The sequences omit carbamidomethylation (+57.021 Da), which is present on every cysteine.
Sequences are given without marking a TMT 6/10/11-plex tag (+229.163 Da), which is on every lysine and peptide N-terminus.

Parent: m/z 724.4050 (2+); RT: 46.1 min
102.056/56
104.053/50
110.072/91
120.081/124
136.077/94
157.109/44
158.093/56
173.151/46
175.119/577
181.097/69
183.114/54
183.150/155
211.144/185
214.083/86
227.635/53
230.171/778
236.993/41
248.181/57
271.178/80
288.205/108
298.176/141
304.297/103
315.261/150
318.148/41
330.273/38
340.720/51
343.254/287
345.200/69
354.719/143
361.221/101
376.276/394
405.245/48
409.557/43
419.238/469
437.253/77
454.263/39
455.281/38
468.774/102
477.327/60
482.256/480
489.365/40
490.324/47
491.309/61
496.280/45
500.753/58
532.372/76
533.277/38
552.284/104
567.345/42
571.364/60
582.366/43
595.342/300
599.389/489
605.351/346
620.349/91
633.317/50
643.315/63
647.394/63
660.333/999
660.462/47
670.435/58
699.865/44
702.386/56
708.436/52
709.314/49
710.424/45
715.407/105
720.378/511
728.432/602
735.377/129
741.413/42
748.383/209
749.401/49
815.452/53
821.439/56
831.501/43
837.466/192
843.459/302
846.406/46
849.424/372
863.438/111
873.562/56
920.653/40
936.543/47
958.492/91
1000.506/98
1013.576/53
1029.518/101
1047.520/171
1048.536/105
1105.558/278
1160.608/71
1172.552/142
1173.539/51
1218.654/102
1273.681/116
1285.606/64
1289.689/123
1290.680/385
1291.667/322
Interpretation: LFDDEPTIIR
How sure: secure, 99%
Not ruled out: none found
Modified residues: only the fixed ones
Chemical formula: C63[13C]4H107N14[15N]O20
Calculated monoisotopic mass: 1446.7921 Da
Precursor mass error: +2.3 ppm
Bonds covered: 8 of 9
Source protein: UMP-CMP kinase 2, mitochondrial (Cmpk2, D3ZC63)
Protein positions: 294-303
Precursor neutral mass: 1446.795 Da
Residues whose order the peaks leave open: P6-T7
Annotation:
102.06 → immonium E
120.08 → immonium F
157.11 → y1-H2O
158.09 → y1-NH3
175.12 → y1
230.17 → whole tag
271.18 → y2-NH3
288.21 → y2
315.26 → a1
343.25 → b1
490.32 → b2
582.37 → y5-NH3
599.39 → y5
605.35 → b3
710.42 → y6-H2O
715.41 → parent-H2O^2+
720.38 → b4
728.43 → y6
843.46 → y7
849.42 → b5
958.49 → y8
1029.52 → b7-H2O
1047.52 → b7
1105.56 → y9
1160.61 → b8
1273.68 → b9
Probably co-isolated: DHIIEVVGSSMPLIGDHQDEDK (4+), giving y1 376.28, b2 482.26, b3 595.34, y3 620.35, y4 735.38, b5 837.47, y5 863.44, b6 936.54

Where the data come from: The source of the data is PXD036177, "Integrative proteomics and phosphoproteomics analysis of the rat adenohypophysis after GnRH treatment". Species: Rattus norvegicus. The sample: material: adenohypophysis; multiplexed conditions: negative control and GnRH (gonadorelin) treated. The proteins underwent trypsin digestion. Instrument: Q Exactive HF (fragmentation by HCD).